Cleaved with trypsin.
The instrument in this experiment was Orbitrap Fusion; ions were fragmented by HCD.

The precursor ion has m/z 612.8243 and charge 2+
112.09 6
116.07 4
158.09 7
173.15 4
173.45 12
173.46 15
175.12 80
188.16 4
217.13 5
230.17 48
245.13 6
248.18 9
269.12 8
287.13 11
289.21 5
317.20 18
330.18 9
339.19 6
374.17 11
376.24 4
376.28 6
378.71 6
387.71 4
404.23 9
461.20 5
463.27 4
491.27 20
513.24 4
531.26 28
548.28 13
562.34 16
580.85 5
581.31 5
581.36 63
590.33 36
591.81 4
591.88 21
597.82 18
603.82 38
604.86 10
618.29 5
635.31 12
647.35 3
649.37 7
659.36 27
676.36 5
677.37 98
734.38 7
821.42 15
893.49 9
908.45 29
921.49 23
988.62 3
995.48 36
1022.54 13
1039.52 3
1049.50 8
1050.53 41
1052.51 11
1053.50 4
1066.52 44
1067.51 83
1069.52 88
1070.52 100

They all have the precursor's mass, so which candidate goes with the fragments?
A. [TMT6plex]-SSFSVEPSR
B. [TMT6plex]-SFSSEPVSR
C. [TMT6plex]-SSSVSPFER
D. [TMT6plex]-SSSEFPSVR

Final answer: C, [TMT6plex]-SSSVSPFER.

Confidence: confident, 99%
Matched peaks: 175.12 (y1); 548.28 (y4); 635.31 (y5); 734.38 (y6); 821.42 (y7); 908.45 (y8); 317.20 (b1); 404.23 (b2); 491.27 (b3); 590.33 (b4); 677.37 (b5); 921.49 (b7); 1050.53 (b8); 158.09 (y1-NH3); 287.13 (y2-NH3); 531.26 (y4-NH3); 618.29 (y5-NH3); 659.36 (b5-H2O); 289.21 (a1); 376.24 (a2); 463.27 (a3); 562.34 (a4); 649.37 (a5); 893.49 (a7); 1022.54 (a8); 603.82 (precursor-H2O^2); 217.13 (int(PF-CO)); 245.13 (int(PF)); 374.17 (int(PFE)); 461.20 (int(SPFE)); 112.09 (R-NH3 immonium); 230.17 (intact tag)